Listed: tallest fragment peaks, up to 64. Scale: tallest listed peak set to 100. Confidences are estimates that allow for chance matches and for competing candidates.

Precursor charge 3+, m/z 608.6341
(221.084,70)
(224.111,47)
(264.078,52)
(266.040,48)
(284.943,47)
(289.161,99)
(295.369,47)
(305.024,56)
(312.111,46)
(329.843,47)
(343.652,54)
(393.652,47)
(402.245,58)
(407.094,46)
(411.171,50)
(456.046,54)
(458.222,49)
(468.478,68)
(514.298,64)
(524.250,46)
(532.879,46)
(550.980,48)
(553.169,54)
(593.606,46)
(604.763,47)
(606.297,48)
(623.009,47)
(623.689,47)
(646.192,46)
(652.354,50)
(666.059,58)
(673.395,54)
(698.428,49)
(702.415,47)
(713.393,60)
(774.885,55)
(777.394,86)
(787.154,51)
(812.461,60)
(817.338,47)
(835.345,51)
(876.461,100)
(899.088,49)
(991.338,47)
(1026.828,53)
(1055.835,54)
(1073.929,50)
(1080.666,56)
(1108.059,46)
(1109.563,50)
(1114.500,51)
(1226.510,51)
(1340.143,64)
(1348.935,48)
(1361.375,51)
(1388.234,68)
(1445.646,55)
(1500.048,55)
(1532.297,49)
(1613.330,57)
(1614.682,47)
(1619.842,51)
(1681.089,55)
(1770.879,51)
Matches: {"VTDAATM(+15.99)EIVEM(+15.99)VLGGR": "90%"}
Formula: C75H130N20O28S2
Calculated mass: 1822.8805 Da
From protein: acetylglutamate kinase (CHLRE_01g015000v5, A8HPI1)
Location: 143-159
Species: Chlamydomonas reinhardtii
Observed mass: 1822.880 Da
Fragment annotation:
(221.084,70) <?>
(224.111,47) <?>
(264.078,52) <?>
(266.040,48) <?>
(284.943,47) <?>
(289.161,99) <y3>
(295.369,47) <?>
(305.024,56) <?>
(312.111,46) <?>
(329.843,47) <?>
(343.652,54) <?>
(393.652,47) <?>
(402.245,58) <y4>
(407.094,46) <?>
(411.171,50) <?>
(456.046,54) <?>
(458.222,49) <b5>
(468.478,68) <?>
(514.298,64) <?>
(524.250,46) <?>
(532.879,46) <?>
(550.980,48) <?>
(553.169,54) <?>
(593.606,46) <?>
(604.763,47) <?>
(606.297,48) <?>
(623.009,47) <?>
(623.689,47) <?>
(646.192,46) <?>
(652.354,50) <?>
(666.059,58) <?>
(673.395,54) <?>
(698.428,49) <?>
(702.415,47) <?>
(713.393,60) <y7-CH4SO>
(774.885,55) <?>
(777.394,86) <y7>
(787.154,51) <?>
(812.461,60) <y8-CH4SO>
(817.338,47) <b8-H2O>
(835.345,51) <b8>
(876.461,100) <y8>
(899.088,49) <?>
(991.338,47) <?>
(1026.828,53) <?>
(1055.835,54) <?>
(1073.929,50) <?>
(1080.666,56) <?>
(1108.059,46) <?>
(1109.563,50) <?>
(1114.500,51) <?>
(1226.510,51) <?>
(1340.143,64) <?>
(1348.935,48) <?>
(1361.375,51) <?>
(1388.234,68) <?>
(1445.646,55) <?>
(1500.048,55) <?>
(1532.297,49) <?>
(1613.330,57) <?>
(1614.682,47) <?>
(1619.842,51) <?>
(1681.089,55) <?>
(1770.879,51) <?>

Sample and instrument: Source organism: Chlamydomonas reinhardtii. Sample conditions: material: soluble secretome of mating gametes; extract: SDS-PAGE gel slice, tryptic digest. Peptides were produced with trypsin as the protease. The spectra were recorded on Orbitrap Fusion.